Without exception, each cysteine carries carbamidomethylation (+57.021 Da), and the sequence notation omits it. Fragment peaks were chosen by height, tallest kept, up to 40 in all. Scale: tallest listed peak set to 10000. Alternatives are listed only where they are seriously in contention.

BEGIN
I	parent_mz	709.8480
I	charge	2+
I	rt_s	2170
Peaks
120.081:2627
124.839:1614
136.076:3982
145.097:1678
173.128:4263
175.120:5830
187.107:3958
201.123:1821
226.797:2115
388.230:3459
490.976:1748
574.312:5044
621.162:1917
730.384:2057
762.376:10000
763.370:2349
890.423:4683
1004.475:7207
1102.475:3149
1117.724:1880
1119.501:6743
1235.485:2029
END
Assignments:
m/z 762.376: y6+
m/z 1004.475: y8+
m/z 1119.501: y9+
m/z 175.120: y1+
m/z 574.312: y4+
m/z 890.423: y7+
m/z 173.128: internal SL-CO
m/z 187.107: b2+
m/z 388.230: y3+
m/z 1102.475: y9-NH3+
m/z 201.123: internal SL
Best candidate: VSLDNQGMWNVR (very high)
Calculated monoisotopic mass: 1417.6772 Da
Precursor error: +3.0 ppm
Explained intensity: 70%
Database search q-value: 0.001
Source protein: L-ascorbate oxidase homolog (OLEA9_A048283, A0A8S0UG91)
Protein's organism: Olea europaea
Termini: one end was not made by the enzyme

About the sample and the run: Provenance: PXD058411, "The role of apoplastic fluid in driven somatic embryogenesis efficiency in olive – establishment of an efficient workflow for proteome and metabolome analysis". Taxonomy: Olea europaea subsp. europaea. Recorded for this sample: strain: cultivar Galega vulgar, embryogenic line; material: conditioned culture medium (secretome). The sample was digested using trypsin. Measured on Orbitrap Exploris 240.